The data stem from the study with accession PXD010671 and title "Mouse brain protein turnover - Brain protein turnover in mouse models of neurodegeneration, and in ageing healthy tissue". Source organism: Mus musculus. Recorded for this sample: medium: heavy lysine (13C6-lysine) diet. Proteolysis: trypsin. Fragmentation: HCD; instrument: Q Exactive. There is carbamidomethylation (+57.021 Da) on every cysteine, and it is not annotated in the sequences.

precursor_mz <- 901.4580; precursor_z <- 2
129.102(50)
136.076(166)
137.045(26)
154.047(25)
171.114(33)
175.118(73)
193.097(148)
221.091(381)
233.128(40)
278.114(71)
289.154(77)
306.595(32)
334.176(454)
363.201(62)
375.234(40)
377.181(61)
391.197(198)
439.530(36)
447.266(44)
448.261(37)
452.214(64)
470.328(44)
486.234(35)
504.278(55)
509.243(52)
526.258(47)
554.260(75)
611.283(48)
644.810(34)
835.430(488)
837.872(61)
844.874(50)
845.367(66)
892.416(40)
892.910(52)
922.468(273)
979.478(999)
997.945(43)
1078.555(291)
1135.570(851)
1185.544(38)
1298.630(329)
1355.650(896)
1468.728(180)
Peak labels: [(175.118, "y1 +R"), (375.234, "y3 +TV"), (835.430, "y7"), (922.468, "y8 +S"), (979.478, "y9 +G"), (1078.555, "y10 +V"), (1135.570, "y11 +G"), (1355.650, "y13 +GY"), (1468.728, "y14 +I"), (221.091, "b2 +GY"), (334.176, "b3 +I"), (447.266, "b4 +I"), (504.278, "b5 +G"), (1298.630, "b13"), (193.097, "a2"), (278.114, "internal GYG"), (377.181, "internal GYGV"), (391.197, "internal IGYG"), (136.076, "imm. Y")]
Best match: GYIIGYGVGSPYAETVR (prob. 0.99)
Precursor mass error: -1.8 ppm
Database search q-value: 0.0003
From protein: Netrin receptor DCC (Dcc, P70211)
Taxon: Mus musculus
Measured neutral mass: 1800.901 Da
Stretches of unproven order: G1-Y2, P11-A13, T15-V16